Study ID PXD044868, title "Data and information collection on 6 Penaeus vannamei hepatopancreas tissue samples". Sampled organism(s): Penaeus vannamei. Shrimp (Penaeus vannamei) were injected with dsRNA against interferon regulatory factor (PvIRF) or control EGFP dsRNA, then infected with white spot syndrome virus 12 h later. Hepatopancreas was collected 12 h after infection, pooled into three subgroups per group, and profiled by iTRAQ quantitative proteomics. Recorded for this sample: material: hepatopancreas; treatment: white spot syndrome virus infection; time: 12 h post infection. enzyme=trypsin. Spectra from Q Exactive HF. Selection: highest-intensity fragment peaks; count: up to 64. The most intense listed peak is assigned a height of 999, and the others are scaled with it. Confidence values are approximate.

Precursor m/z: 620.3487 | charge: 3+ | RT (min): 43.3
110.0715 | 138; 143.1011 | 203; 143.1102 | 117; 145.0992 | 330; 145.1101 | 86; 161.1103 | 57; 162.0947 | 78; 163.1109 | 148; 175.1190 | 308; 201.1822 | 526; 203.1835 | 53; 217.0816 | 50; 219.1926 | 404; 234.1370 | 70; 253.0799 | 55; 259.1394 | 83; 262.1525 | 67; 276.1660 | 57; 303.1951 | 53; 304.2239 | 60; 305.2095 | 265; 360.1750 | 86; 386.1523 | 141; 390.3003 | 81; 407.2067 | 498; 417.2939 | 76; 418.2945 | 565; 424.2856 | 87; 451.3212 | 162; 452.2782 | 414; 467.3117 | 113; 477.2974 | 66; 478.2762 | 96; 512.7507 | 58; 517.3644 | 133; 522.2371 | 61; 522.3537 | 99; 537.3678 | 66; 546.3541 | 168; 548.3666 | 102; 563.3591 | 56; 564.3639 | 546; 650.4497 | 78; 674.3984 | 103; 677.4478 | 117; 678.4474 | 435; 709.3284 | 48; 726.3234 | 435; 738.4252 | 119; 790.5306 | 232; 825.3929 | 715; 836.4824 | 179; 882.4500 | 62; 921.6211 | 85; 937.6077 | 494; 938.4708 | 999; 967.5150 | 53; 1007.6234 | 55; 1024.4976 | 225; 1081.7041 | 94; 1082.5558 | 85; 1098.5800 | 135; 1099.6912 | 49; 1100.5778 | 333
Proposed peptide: HLNLPVFNSVSEAK(+304.21) [low, 45%]
Measured neutral mass: 1858.024 Da
What each peak is:
110.0715,immonium H
305.2095,whole tag
451.3212,y1
478.2762,b4
522.3537,y2
674.3984,b6
738.4252,y4